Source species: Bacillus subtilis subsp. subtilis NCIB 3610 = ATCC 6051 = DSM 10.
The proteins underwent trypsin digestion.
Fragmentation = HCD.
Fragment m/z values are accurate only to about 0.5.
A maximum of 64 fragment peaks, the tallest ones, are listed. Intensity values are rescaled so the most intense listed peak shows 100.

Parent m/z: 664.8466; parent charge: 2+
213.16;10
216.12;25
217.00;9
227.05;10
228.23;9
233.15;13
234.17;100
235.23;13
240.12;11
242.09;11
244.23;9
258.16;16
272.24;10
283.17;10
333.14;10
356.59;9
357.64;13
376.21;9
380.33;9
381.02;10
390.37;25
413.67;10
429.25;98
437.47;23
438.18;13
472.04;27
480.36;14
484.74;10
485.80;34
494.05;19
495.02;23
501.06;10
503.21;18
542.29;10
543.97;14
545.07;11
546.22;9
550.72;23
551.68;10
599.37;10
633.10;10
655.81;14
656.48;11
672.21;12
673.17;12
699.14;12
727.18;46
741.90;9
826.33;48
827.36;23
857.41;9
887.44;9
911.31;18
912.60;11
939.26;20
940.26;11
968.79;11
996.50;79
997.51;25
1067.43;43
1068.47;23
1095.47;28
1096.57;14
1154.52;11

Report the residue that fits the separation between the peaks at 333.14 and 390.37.
The distance between the peaks is 57.23, which fits the residue mass of glycine (G), 57.02.

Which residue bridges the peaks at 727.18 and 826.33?
Peak-to-peak difference 99.15; matches valine (V), residue mass 99.07.

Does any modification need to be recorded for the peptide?
No, there is none to report.

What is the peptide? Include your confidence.
RDYYEVLGVSK (high)

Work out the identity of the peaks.
234.17 -> y2, 333.14 -> y3, 390.37 -> y4, 503.21 -> y5, 272.24 -> b2, 727.18 -> b5, 826.33 -> b6, 939.26 -> b7, 996.50 -> b8, 1095.47 -> b9, 216.12 -> y2-H2O, 244.23 -> a2, 1154.52 -> y10-H2O or a10, 655.81 -> p-H2O^2, 827.36 -> b6 iso1, 940.26 -> b7 iso1, 997.51 -> b8 iso1, 1096.57 -> b9 iso1

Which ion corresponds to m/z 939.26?
mz=939.26; ion=b7; description=the first 7 residues (RDYYEVL), charge 1+

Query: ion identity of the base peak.
m/z 234.17 is y2: the last 2 residues (SK), charge 1+.